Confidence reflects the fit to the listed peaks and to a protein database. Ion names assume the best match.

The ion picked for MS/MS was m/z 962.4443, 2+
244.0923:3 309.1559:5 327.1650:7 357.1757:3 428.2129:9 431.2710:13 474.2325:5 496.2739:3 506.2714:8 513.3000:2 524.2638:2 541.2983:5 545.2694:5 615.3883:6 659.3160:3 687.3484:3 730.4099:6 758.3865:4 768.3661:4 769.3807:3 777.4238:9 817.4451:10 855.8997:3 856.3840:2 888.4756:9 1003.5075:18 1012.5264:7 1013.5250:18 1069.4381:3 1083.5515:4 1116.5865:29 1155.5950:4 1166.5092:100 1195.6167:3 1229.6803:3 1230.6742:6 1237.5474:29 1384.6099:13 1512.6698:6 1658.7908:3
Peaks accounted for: 1166.5092 = y10; 1237.5474 = y11; 1384.6099 = y12; 506.2714 = y4; 327.1650 = internal PTQ; 1512.6698 = y13; 545.2694 = internal PTQFA; 309.1559 = internal PTQ-H2O; 474.2325 = internal PTQF; 768.3661 = y6; 758.3865 = b7; 855.8997 = y15(2+); 1069.4381 = y9; 687.3484 = b6
Peptide: VNPTQFAPGEDFDAYPR
Match confidence: 99%
Chemical formula: C87H122N22O28; Calculated monoisotopic mass: 1922.8799 Da; Error: -3.0 ppm; Cleavages seen: 8 of 16; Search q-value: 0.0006; Source protein: Pantothenate synthetase (panC, A0A857A7G9); Position in protein: 58-74; Protein's organism: Schaalia odontolytica; Observed mass: 1922.874 Da

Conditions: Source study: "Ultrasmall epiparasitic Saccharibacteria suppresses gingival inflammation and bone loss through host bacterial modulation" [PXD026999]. Origin (species): Schaalia odontolytica. The study asks how association with the ultrasmall epibiont Saccharibacteria (TM7) changes its host bacterium Schaalia odontolytica XH001 and its ability to induce periodontal inflammation. Cell wall proteomes of XH001 cultures with and without the TM7 epibiont (5 biological replicates each) were compared by nanoLC-MS/MS. Sample conditions: material: cell wall; medium: brain heart infusion (BHI) broth; time: 24 h growth; extract: mutanolysin-released cell wall proteins. Enzymatic digestion was performed using trypsin. Spectra were acquired on Orbitrap Fusion.